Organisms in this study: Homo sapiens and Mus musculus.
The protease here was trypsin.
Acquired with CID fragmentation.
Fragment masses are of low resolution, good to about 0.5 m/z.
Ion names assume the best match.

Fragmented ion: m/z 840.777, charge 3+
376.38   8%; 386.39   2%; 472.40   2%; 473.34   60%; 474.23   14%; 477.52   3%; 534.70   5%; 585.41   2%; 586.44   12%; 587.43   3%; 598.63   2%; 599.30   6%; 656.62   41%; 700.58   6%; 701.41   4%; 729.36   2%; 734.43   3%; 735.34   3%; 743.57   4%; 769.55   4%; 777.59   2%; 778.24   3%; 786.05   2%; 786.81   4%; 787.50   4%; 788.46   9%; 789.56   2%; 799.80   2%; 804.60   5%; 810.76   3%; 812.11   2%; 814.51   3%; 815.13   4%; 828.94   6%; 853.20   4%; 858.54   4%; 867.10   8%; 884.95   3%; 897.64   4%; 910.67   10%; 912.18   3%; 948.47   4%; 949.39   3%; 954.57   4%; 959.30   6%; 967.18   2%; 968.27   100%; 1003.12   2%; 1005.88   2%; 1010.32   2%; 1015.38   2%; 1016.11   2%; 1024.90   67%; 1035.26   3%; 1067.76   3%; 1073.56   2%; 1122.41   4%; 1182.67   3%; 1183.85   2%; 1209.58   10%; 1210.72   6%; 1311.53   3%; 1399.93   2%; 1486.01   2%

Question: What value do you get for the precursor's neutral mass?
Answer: Taking the proton mass 1.00728 off the m/z and then multiplying by 3 gives 2519.309 Da.

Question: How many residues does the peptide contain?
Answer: 18 residues long.

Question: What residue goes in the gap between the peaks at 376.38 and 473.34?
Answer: Here the gap is 96.96, a match for proline (P) with its residue mass of 97.05.

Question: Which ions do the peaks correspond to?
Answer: b15^2+ = 968.27 | b16^2+ = 1024.90 | y2 = 473.34 | b9^2+ = 656.62 | y2 isotope = 474.23 | y3 = 586.44 | b14^2+ = 910.67 | y9 = 1209.58 | y5 = 788.46 | y1 = 376.38 | b13^2+ = 867.10 | y9 isotope = 1210.72 | b11^2+ = 743.57 | b12^2+ = 786.81 | y6 = 948.47 | b6 = 954.57 | y8 = 1122.41 | y3 isotope = 587.43 | b7 = 1067.76 | y5 isotope = 789.56 | b1 = 386.39

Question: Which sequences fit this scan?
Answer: {"(tmt)-RPTLAWLEDSSSC(cam)SDIPK(tmt)": "near certain"}

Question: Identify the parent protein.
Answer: Dual E2 ubiquitin-conjugating enzyme/E3 ubiquitin-protein ligase BIRC6 (BIRC6, Q9NR09, Homo sapiens), residues 451 to 468; the same sequence is also encoded elsewhere (other genes: 1).

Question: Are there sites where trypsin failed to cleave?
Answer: Zero.